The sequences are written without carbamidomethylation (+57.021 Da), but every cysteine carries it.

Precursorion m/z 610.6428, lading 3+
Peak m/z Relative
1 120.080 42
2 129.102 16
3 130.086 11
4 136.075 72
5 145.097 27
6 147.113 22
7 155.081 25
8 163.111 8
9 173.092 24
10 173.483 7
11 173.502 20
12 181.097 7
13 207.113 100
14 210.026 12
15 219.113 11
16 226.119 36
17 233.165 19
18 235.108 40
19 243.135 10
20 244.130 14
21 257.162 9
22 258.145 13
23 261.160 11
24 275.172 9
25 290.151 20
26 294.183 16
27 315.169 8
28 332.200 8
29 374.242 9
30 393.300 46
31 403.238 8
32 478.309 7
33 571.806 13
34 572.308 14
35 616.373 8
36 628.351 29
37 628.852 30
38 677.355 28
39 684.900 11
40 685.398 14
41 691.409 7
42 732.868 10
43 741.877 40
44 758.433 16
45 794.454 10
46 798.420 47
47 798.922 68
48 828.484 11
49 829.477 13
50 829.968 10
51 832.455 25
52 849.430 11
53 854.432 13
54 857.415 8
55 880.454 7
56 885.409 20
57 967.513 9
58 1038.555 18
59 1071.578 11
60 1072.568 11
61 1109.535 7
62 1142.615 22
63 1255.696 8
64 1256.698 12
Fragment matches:
129.10 → y1-H2O
130.09 → y1-NH3
136.08 → Y immonium
147.11 → y1
207.11 → a2
235.11 → b2
257.16 → y2-H2O
258.15 → y2-NH3
275.17 → y2
374.24 → y3
616.37 → y5
677.36 → y12²⁺
732.87 → y13-H2O²⁺
741.88 → y13²⁺
798.42 → y14²⁺
798.92 → y14²⁺ iso1
832.46 → y7
857.42 → a8
885.41 → b8
Match: AYLESEVAISEELVQK with a sodium ion in place of a proton (+21.982 Da); the site is not settled (0.90)
Species: Mus musculus; Neutral mass: 1828.907 Da

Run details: The sample comes from Mus musculus. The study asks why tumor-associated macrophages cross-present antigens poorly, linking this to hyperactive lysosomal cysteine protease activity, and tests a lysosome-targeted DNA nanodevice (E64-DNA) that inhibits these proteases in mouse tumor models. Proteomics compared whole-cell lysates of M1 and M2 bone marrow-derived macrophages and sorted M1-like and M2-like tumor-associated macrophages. The digestion used trypsin. Measured on Orbitrap Fusion Lumos (HCD).